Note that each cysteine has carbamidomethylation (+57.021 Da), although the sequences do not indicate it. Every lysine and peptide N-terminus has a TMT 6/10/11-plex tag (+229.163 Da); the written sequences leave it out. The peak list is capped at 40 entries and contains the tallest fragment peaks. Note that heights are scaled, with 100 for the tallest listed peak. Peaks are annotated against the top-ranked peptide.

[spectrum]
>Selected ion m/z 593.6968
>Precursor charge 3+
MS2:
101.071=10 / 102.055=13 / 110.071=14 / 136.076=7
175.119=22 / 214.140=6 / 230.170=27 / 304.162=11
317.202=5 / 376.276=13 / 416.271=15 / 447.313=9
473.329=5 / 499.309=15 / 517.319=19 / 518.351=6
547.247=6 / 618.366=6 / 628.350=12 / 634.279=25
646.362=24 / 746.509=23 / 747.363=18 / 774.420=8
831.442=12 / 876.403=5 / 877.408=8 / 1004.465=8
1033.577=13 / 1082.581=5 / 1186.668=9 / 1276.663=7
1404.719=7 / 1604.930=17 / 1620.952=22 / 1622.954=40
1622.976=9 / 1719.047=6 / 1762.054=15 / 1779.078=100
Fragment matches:
175.119  y1+
746.509  y4+
1033.577  b5+
1779.078  p+
102.055  Imm-E
230.170  tag ion
Suggested sequence: AKMEDTLKR - high, 90%
Molecular formula: C69[13C]12H142N17[15N]3O21S
Explained intensity: 33%
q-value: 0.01
Protein: Glycine--tRNA ligase (GARS1, P41250)
Observed mass: 1778.069 Da

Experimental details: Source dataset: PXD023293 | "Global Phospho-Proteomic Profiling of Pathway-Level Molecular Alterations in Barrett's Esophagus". This sample is of Homo sapiens origin. The digest was prepared with trypsin. The experiment used Q Exactive HF-X as its mass spectrometer. These are deconvoluted peaks, so an ion of higher charge, the precursor included, can appear at its 1+ m/z.